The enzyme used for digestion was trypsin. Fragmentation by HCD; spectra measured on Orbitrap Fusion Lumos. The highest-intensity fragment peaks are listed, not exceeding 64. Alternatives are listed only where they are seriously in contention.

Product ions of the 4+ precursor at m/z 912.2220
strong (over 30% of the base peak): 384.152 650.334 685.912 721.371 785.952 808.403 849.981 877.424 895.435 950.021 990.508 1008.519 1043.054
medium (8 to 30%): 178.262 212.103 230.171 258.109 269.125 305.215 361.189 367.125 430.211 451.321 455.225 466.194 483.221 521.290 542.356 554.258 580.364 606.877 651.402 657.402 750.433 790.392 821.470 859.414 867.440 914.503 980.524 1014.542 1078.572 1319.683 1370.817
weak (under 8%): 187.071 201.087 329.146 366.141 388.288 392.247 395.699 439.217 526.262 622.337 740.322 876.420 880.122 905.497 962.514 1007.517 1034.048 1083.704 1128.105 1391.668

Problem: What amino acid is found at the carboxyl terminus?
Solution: Lysine (K)

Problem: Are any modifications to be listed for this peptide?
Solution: Yes, namely a TMTpro tag on the N-terminus, a TMTpro tag on K25 and a TMTpro tag on K28.

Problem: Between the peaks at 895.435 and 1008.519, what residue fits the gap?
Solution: A gap of 113.084 fits leucine or isoleucine (L/I), residue mass 113.084.

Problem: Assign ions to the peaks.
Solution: 451.32 = y1 +K(tmtpro), 580.36 = y2 +E, 651.40 = y3 +A, 1083.70 = y4 +K(tmtpro), 542.36 = y4++, 606.88 = y5++ +E, 657.40 = y6++ +T, 1370.82 = y7 +G, 685.91 = y7++, 750.43 = y8++ +E, 785.95 = y9++ +A, 821.47 = y10++ +A, 849.98 = y11++ +G, 914.50 = y12++ +E, 950.02 = y13++ +A, 1014.54 = y14++ +E, 1043.05 = y15++ +G, 1078.57 = y16++ +A, 1128.11 = y17++ +V, 1319.68 = y21++, 880.12 = y21+++, 392.25 = b1 +(tmtpro)-S, 521.29 = b2 +E, 650.33 = b3 +E, 721.37 = b4 +A, 808.40 = b5 +S, 895.44 = b6 +S, 1008.52 = b7 +L, 1391.67 = b11, 905.50 = y12-H2O++, 1034.05 = y15-H2O++, 790.39 = b5-H2O, 877.42 = b6-H2O, 990.51 = b7-H2O, 622.34 = a3, 867.44 = a6, 980.52 = a7, 187.07 = int. GE, 201.09 = int. EA, 212.10 = int. PN, 258.11 = int. AGE, 269.13 = int. PNG, 329.15 = int. AGEA, 384.15 = int. PNGD, 483.22 = int. PNGDV, 554.26 = int. PNGDVA, 305.22 = cleaved tag

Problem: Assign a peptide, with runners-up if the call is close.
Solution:
  (tmtpro)-SEEASSLPNGDVAGEAEGAAEGTEK(tmtpro)AEK(tmtpro), probability 99%

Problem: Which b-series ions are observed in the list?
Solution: b1, b2, b3, b4, b5, b6, b7 and b11.

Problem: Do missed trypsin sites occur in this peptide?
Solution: The count is 1, after K25.